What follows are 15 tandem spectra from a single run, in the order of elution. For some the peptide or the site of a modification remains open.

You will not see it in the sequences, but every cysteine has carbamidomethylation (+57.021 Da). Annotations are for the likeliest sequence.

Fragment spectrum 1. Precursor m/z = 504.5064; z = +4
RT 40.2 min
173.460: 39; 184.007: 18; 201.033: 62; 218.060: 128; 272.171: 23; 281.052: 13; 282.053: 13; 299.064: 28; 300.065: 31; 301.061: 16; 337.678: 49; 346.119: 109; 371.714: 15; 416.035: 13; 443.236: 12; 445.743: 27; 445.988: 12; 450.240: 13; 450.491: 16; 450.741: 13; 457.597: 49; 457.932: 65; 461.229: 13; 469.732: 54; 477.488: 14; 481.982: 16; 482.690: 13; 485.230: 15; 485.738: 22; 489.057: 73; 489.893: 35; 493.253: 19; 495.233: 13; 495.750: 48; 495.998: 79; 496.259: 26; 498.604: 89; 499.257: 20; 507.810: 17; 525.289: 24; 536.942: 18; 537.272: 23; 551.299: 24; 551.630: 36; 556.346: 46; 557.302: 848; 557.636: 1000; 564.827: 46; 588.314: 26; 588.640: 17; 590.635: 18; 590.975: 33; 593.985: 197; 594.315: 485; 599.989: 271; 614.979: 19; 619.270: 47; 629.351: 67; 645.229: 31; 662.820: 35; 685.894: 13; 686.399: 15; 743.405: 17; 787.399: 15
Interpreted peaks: y9^2 507.810 | y10^2 +N 564.827 | y11^2 +E 629.351 | y12^2 +I 685.894 | y12^3 457.597 | y13^2 +D 743.405 | y15^3 +PS 557.302 | y16^3 +Q 599.989 | y16^4 450.240 | b2 +GC 218.060 | b3 +Q 346.119 | b6 +PSD 645.229 | b11-NH3^2 619.270 | y16^4 iso1 450.491 | y16^4 iso2 450.741 | y12^3 iso1 457.932 | y15^3 iso1 557.636 | y12^2 iso1 686.399
Best match: GCQPSDIENPRGSQTIKK
ID confidence: 90%
Error: +3.1 ppm
Bonds covered: 7 of 17
Observed mass: 2013.996 Da

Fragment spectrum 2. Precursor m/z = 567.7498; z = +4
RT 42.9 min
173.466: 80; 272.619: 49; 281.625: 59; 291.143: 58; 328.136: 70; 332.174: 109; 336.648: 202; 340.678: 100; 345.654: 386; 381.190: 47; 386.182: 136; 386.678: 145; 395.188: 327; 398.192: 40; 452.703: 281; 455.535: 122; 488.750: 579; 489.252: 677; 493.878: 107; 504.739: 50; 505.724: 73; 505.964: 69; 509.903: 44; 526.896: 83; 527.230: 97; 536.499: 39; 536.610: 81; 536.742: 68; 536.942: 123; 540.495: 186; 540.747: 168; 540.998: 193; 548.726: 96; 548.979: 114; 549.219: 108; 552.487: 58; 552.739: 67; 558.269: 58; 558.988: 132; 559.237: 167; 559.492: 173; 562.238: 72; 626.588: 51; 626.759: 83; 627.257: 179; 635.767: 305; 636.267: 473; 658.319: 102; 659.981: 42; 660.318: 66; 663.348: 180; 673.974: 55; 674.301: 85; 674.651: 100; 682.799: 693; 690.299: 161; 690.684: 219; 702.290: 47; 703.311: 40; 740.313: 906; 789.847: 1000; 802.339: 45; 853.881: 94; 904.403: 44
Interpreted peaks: y11^2 682.799 | y11^3 455.535 | y12^2 +D 740.313 | y12^3 493.878 | y13^2 +V 789.847 | y13^3 526.896 | y14^2 +Q 853.881 | b5 562.238 | b5^2 281.625 | b6 +Q 690.299 | b6^2 345.654 | b7^2 +V 395.188 | b8 +D 904.403 | b8^2 452.703 | b5-H2O^2 272.619 | b6-H2O^2 336.648 | b7-H2O^2 386.182 | b7-NH3^2 386.678 | y13^3 iso1 527.230
Best match: GRSCTQVDPEMEEKDEETK
ID confidence: 60%
Lower-ranked matches: anything else, 40%
Observed mass: 2266.970 Da

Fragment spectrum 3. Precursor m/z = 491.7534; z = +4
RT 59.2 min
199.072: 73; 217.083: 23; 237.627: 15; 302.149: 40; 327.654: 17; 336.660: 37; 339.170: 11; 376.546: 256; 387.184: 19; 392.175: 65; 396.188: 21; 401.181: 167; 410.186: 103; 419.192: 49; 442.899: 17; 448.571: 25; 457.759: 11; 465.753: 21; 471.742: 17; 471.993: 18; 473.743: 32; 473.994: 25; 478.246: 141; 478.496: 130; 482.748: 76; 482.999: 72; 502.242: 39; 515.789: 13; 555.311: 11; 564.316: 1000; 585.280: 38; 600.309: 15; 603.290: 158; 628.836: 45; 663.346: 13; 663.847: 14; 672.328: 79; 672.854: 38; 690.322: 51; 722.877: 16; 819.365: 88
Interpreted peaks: y9^2 515.789 | y10^2 +P 564.316 | y10^3 376.546 | y11^2 +E 628.836 | y12^3 +S 448.571 | y13^2 +T 722.877 | b8^2 419.192 | y10-H2O^2 555.311 | y12-H2O^2 663.346 | b5-H2O 502.242 | b6-H2O 603.290 | b6-H2O^2 302.149 | b7-H2O 690.322 | b8-H2O 819.365 | b8-H2O^2 410.186 | SE-H2O internal 199.072 | SE internal 217.083 | y12-H2O^2 iso1 663.847
Best match: EGHPVTSEPSRPEPAVFK
ID confidence: 90%
Error: +2.3 ppm
Bonds covered: 5 of 17
Observed mass: 1962.984 Da

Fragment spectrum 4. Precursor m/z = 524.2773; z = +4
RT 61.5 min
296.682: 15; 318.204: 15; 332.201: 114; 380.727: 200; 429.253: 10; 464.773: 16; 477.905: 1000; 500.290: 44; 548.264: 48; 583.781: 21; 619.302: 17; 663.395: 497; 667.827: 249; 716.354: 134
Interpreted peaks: y11^2 548.264 | y12^2 +A 583.781 | y13^2 +A 619.302 | y14^2 +P 667.827 | y15^2 +P 716.354 | y15^3 477.905 | b6^2 296.682 | b7 +A 663.395 | b7^2 332.201 | b8^2 +P 380.727 | b9^2 +P 429.253 | b10^2 +A 464.773 | b11^2 +A 500.290
Best match: GLRAPPAPPAAGEVTGGHPGER
ID confidence: 90%
Error: +1.6 ppm
Bonds covered: 6 of 21
Observed mass: 2093.080 Da

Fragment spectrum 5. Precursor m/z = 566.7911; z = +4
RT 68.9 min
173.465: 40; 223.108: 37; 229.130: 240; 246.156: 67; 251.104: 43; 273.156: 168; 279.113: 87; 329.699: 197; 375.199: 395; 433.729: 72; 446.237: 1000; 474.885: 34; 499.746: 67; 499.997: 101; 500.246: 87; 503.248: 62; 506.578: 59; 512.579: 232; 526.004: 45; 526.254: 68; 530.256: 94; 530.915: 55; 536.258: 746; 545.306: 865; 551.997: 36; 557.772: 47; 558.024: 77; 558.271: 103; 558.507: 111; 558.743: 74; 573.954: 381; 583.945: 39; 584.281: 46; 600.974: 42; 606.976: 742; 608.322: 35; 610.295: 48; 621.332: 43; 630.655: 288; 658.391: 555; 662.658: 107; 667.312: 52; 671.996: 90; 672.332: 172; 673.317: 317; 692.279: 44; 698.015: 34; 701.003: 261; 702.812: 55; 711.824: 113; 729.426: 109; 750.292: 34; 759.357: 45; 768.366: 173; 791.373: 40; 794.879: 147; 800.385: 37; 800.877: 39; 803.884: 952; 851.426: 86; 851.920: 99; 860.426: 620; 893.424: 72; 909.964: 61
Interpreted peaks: y2 +AR 246.156 | y3 +E 375.199 | y4 +A 446.237 | y5 +V 545.306 | y5^2 273.156 | y6 +I 658.391 | y6^2 329.699 | y7 +A 729.426 | b12^2 711.824 | b12^3 474.885 | b13^2 +L 768.366 | b13^3 512.579 | b14^2 +A 803.884 | b14^3 536.258 | b15^2 +I 860.426 | b15^3 573.954 | b16^2 +V 909.964 | b16^3 606.976 | b17^3 +A 630.655 | y2-NH3 229.130 | b12-H2O^2 702.812 | b13-H2O^2 759.357 | b14-H2O^2 794.879 | b15-H2O^2 851.426 | b15-NH3^2 851.920
Best match: EQEATRQDHAQQLAIVAEAR
ID confidence: 90%
Error: +2.1 ppm
Bonds covered: 7 of 19
Observed mass: 2263.135 Da

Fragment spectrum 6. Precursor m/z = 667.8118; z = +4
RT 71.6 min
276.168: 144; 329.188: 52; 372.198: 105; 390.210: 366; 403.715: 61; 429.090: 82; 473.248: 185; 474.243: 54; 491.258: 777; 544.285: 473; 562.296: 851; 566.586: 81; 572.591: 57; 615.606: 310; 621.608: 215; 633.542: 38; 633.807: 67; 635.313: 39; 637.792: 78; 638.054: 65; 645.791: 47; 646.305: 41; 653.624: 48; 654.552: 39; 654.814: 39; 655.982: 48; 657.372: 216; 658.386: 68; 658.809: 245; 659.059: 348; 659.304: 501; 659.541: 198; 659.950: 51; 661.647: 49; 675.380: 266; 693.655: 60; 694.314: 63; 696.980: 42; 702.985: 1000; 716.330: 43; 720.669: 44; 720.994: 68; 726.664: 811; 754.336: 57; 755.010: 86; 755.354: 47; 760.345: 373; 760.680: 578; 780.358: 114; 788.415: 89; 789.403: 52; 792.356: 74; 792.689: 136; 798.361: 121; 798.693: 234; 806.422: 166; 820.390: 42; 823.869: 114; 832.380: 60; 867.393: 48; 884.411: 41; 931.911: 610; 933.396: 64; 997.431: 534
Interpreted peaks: y2 +TR 276.168 | y3 +N 390.210 | y4 +T 491.258 | y5 +A 562.296 | y6 +I 675.380 | y7 +M 806.422 | y7^2 403.715 | b13^2 716.330 | b14^2 +Q 780.358 | b15^2 +S 823.869 | b16^2 +S 867.393 | b17^2 +E 931.911 | b17^3 621.608 | b18^2 +M 997.431 | b19^3 +I 702.985 | b20^3 +A 726.664 | b21^3 +T 760.345 | b22^3 +N 798.361 | y3-H2O 372.198 | y4-H2O 473.248 | y5-H2O 544.285 | y6-H2O 657.372 | y6-H2O^2 329.188 | y7-H2O 788.415 | b21^3 iso1 760.680 | b22^3 iso1 798.693
Best match: AGCHQDQPHTVSIQSSEMIATNTR
ID confidence: 90%
Error: +1.9 ppm
Bonds covered: 10 of 23
Observed mass: 2667.218 Da

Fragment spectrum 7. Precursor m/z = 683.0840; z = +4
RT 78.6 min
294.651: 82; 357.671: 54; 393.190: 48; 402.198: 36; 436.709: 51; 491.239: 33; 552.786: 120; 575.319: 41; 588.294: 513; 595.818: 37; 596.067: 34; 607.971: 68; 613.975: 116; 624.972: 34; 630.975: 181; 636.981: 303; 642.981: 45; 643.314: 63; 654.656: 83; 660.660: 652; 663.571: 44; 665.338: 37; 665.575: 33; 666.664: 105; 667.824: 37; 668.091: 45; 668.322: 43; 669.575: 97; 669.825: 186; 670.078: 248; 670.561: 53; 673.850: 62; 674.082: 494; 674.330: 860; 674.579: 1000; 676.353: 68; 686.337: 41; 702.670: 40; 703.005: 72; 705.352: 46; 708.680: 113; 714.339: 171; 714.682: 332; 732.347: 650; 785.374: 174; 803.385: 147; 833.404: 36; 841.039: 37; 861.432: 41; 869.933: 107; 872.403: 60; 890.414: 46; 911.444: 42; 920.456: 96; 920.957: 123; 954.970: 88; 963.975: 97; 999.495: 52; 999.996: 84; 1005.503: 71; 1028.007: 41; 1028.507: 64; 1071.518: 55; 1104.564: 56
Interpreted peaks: y4 491.239 | y5 +P 588.294 | y5^2 294.651 | y7 +GS 732.347 | y8 +A 803.385 | y8^2 402.198 | y9 +S 890.414 | b16^2 869.933 | b17^2 +T 920.456 | b17^3 613.975 | b18^2 +S 963.975 | b18^3 642.981 | b19^2 +A 999.495 | b19^3 666.664 | b20^2 +G 1028.007 | b21^2 +S 1071.518 | b21^3 714.682 | b24^3 +PCV 833.404 | y7-H2O 714.339 | y7-H2O^2 357.671 | y8-H2O 785.374 | y8-H2O^2 393.190 | y9-H2O 872.403 | y9-H2O^2 436.709 | b16-NH3^2 861.432 | b17-H2O^2 911.444 | b18-H2O^2 954.970 | b18^3 iso1 643.314 | b17^2 iso1 920.957 | b19^2 iso1 999.996 | b20^2 iso1 1028.507
Best match: ETVSNMIHSRPSLASQTSAGSPCVGR
ID confidence: 90%
Error: +1.8 ppm
Bonds covered: 8 of 25
Observed mass: 2728.307 Da

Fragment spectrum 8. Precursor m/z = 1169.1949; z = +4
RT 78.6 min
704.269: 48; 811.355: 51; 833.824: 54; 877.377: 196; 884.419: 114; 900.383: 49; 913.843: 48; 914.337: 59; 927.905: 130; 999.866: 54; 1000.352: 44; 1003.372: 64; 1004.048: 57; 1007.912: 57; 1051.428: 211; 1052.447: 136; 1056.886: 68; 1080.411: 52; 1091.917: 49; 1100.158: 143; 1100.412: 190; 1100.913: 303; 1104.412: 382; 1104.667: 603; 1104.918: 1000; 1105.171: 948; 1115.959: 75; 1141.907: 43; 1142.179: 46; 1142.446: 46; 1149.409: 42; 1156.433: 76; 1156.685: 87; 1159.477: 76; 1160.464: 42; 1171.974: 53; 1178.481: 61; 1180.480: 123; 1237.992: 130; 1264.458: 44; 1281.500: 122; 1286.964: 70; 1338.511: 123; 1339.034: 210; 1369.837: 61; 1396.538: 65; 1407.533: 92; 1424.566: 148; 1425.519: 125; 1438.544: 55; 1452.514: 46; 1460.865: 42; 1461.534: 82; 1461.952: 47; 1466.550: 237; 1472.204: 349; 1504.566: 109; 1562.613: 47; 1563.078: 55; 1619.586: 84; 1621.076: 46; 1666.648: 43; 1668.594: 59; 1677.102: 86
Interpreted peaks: y7 811.355 | y15^2 877.377 | y16^2 +T 927.905 | y17^2 +C 1007.912 | y18^2 +S 1051.428 | y19^2 +E 1115.959 | y20^2 +E 1180.480 | y21^2 +D 1237.992 | y22^2 +S 1281.500 | y23^2 +N 1338.511 | y25^2 +GD 1424.566 | y26^2 +C 1504.566 | y26^3 1003.372 | y37^3 1472.204 | b7 884.419 | b9 +CD 1159.477 | b13 1666.648 | b13^2 833.824 | b14^2 +C 913.843 | b16^2 +GD 999.866 | b17^2 +N 1056.886 | b18^2 +S 1100.412 | b21^2 +DEE 1286.964 | y20-NH3^2 1171.974 | b9-NH3 1142.446 | b19-NH3^2 1149.409 | b24-NH3^2 1452.514 | b14^2 iso1 914.337 | b18^2 iso1 1100.913
Best match: CVPGRWQCDYDNDCGDNSDEESCTPRPCSESEFSCANGR
ID confidence: 90%
Error: +2.8 ppm
Bonds covered: 15 of 38
Observed mass: 4672.750 Da

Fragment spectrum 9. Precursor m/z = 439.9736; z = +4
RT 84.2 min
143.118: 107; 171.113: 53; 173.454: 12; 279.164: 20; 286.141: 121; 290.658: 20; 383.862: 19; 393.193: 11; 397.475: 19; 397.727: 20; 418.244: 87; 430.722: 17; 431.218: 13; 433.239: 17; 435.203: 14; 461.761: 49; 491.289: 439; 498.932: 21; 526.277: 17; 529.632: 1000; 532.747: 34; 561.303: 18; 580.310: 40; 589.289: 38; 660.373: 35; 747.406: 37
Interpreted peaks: y4 433.239 | y5 +F 580.310 | y5^2 290.658 | y13^3 498.932 | b9^2 532.747 | b10^2 +I 589.289 | b10^3 393.193
Best match: DFEEMRKAGIFQSAK
ID confidence: 90%
Error: +2.2 ppm
Bonds covered: 4 of 14
Observed mass: 1755.865 Da

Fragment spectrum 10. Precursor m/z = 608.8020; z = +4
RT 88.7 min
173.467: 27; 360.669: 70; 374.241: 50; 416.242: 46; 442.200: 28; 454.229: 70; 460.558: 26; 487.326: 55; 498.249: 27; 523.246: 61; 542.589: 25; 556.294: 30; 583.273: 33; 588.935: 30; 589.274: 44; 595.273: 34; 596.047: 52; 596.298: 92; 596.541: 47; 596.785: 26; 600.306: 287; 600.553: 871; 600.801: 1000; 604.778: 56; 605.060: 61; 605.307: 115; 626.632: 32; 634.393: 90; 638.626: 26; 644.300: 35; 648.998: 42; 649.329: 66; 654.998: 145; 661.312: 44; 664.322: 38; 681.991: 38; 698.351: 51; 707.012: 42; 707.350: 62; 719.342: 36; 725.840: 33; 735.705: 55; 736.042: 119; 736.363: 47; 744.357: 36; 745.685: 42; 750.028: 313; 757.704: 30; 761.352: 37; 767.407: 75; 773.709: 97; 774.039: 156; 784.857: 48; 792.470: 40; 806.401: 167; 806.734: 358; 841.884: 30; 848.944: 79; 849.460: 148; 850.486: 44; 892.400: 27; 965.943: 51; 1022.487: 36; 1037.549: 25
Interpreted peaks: y10^2 604.778 | y11^2 +L 661.312 | y12^2 +E 725.840 | y13^2 +A 761.352 | y16^3 +RAE 626.632 | y17^3 +L 664.322 | y18^3 +Q 707.012 | y19^3 +E 750.028 | y20^3 +A 773.709 | b10^2 556.294 | b13^2 +LCS 736.363 | y6-NH3 744.357 | b16-NH3^2 892.400 | y18^3 iso1 707.350 | y20^3 iso1 774.039
Best match: LAEQLRAEAELCSEAEETRAR
ID confidence: 90%
Error: +1.1 ppm
Bonds covered: 10 of 20
Observed mass: 2431.179 Da
Likely interfering peptide: QTLEEHYGDKPVGMGGTFIVQK, 4+, precursor 609.31. Ions: y3 374.241 | y4 487.326 | y5 634.393 | y10 1037.549

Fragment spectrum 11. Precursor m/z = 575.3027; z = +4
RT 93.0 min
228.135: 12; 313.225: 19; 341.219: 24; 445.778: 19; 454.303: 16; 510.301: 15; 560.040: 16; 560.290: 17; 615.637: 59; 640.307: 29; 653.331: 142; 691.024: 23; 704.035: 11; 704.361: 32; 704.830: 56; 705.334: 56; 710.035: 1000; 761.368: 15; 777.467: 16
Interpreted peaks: y11^2 640.307 | y12^2 +E 704.830 | y13^2 +L 761.368 | y16^3 +SHV 615.637 | y17^3 +I 653.331 | y18^3 +L 691.024 | y19^3 +G 710.035 | b3 +AVG 228.135 | b4 +L 341.219 | b5 +I 454.303 | b8 +SHV 777.467 | b9^2 +L 445.778 | b10^2 +E 510.301 | a4 313.225 | y12^2 iso1 705.334
Best match: AVGLISHVLEQNQEGDAAYRK
ID confidence: 90%
Error: +2.3 ppm
Bonds covered: 7 of 20
Observed mass: 2297.182 Da

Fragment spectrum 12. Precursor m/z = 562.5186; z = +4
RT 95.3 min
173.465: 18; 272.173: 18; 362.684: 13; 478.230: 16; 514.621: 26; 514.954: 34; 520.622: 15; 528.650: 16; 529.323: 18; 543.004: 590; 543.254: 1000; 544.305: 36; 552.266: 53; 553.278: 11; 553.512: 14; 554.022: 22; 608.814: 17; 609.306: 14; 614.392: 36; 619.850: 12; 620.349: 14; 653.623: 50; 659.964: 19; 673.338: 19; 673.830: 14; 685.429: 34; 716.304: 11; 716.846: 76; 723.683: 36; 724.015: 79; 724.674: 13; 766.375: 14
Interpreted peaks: y9^2 552.266 | y10^2 +L 608.814 | y11^2 +E 673.338 | y12^2 +S 716.846 | y12^3 478.230 | y13^2 +V 766.375 | b6 716.304 | y9-H2O^2 543.254
Best match: QALQDCVSELGSFEDQHRK
ID confidence: 90%
Error: +3.0 ppm
Bonds covered: 5 of 18
Observed mass: 2246.045 Da

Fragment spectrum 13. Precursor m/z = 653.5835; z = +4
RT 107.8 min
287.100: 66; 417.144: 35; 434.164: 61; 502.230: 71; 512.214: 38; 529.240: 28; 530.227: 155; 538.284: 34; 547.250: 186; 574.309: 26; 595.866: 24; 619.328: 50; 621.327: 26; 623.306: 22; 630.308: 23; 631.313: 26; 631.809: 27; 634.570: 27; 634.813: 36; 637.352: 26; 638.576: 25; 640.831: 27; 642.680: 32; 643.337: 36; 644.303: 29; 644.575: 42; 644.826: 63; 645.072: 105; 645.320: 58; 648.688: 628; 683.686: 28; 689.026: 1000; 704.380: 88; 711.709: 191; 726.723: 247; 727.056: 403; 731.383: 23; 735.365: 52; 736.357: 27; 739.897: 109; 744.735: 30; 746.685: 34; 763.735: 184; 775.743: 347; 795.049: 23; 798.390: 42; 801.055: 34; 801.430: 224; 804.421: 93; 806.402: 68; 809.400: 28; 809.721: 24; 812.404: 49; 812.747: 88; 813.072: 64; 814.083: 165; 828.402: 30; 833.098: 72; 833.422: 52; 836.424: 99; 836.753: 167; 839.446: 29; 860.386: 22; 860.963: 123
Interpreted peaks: y5 630.308 | y18^3 689.026 | y19^3 +L 726.723 | y20^3 +F 775.743 | y21^3 +D 814.083 | y22^3 +G 833.098 | b3 +NGD 287.100 | b4 +F 434.164 | b5 +L 547.250 | b6 +P 644.303 | b13^2 735.365 | b15^2 +DA 828.402 | b4-NH3 417.144 | b5-H2O 529.240 | b5-NH3 530.227 | y19^3 iso1 727.056
Best match: NGDFLPTRLQAQQDAVNIVCHSK
ID confidence: 90%
Error: +2.9 ppm
Bonds covered: 9 of 22
Observed mass: 2610.305 Da

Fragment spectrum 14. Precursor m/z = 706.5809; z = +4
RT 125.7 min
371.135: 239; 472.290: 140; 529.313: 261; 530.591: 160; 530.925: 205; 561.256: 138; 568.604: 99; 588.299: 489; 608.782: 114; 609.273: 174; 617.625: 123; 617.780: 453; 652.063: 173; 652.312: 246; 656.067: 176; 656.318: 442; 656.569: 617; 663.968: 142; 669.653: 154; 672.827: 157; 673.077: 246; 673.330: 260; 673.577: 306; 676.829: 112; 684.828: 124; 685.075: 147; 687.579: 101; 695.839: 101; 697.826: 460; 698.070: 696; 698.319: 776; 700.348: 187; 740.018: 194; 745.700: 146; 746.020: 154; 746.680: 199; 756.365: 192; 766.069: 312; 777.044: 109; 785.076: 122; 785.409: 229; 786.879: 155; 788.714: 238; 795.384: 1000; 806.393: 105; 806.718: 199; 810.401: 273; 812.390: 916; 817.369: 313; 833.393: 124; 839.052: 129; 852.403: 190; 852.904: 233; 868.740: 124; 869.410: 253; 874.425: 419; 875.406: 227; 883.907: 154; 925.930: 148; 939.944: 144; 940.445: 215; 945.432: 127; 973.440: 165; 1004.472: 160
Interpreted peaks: y6 588.299 | y8 +DN 817.369 | y9 +Q 945.432 | y14^2 795.384 | y14^3 530.591 | y15^2 +N 852.403 | y15^3 568.604 | y16^2 +F 925.930 | y16^3 617.625 | y19^3 +RLD 745.700 | y20^3 +E 788.714 | y21^3 +A 812.390 | y22^3 +W 874.425 | y22^4 656.067 | b8 973.440 | b10^2 +FN 617.780 | b15^2 939.944 | b16^3 +Q 669.653 | y14-NH3^2 786.879 | b3-H2O 371.135 | b10-H2O^2 608.782 | b10-NH3^2 609.273 | y14^3 iso1 530.925 | y22^4 iso1 656.318 | y22^4 iso2 656.569 | y15^2 iso1 852.904 | b15^2 iso1 940.445
Best match: DSWAERLDFNPDRYLQDNPASGEK
ID confidence: 90%
Error: +1.7 ppm
Bonds covered: 10 of 23
Observed mass: 2822.294 Da

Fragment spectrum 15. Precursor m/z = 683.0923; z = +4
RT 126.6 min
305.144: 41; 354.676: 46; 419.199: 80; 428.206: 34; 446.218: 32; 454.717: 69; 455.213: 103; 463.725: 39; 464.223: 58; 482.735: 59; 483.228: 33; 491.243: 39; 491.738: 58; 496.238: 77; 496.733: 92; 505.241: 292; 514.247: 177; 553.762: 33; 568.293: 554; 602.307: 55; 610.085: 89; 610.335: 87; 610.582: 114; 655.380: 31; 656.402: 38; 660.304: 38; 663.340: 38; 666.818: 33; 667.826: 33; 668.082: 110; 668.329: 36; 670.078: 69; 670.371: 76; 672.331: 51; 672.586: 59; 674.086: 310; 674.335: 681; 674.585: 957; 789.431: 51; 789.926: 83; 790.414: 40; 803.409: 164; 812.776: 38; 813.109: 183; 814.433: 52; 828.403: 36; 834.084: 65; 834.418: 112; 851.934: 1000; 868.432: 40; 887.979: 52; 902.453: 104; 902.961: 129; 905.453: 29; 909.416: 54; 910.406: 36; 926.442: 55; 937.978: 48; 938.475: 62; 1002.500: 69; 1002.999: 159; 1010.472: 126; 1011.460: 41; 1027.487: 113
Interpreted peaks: y5 655.380 | y13^2 803.409 | y14^2 +P 851.934 | y14^3 568.293 | y15^2 +T 902.453 | y16^2 +A 937.978 | y17^2 +E 1002.500 | y21^3 834.084 | b4 464.223 | b7^2 +YVE 428.206 | b8 +A 926.442 | b8^2 463.725 | b9 +T 1027.487 | b9^2 514.247 | b4-H2O 446.218 | b5-H2O^2 305.144 | b6-H2O^2 354.676 | b7-H2O^2 419.199 | b8-NH3 909.416 | b8-H2O^2 454.717 | b8-NH3^2 455.213 | b9-H2O^2 505.241 | y21^3 iso1 834.418 | y15^2 iso1 902.961 | y16^2 iso1 938.475 | y17^2 iso1 1002.999
Best match: QTPHYVEATPPLWHSQSDFFTLK
ID confidence: 90%
Error: +4.2 ppm
Bonds covered: 8 of 22
Observed mass: 2728.340 Da

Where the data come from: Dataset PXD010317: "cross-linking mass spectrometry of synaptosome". Organism(s): Mus musculus. Cross-linking mass spectrometry with the MS-cleavable cross-linker DSSO was used to map protein-protein interactions and complex architecture in synaptosome and microsome fractions from mouse hippocampus and cerebellum. Each preparation was fractionated by strong cation exchange and the later, higher-charged fractions were analysed by LC-MS. Synaptosomes/microsomes isolated by sucrose-gradient centrifugation, cross-linked with 1 mM DSSO, reduced, alkylated, Lys-C/trypsin digested, SCX fractionated; C18 reversed-phase LC on Orbitrap with CID-MS2-MS3-ETD-MS2 acquisition. The sample: run type: fraction series; strain: C57BL/6; material: cerebellum; extract: synaptosome fraction; treatment: DSSO cross-linking; fraction: SCX fraction 18. Proteins were cut into peptides with trypsin. The peptide ions were fragmented by CID; the mass spectrometer was LTQ Orbitrap Elite.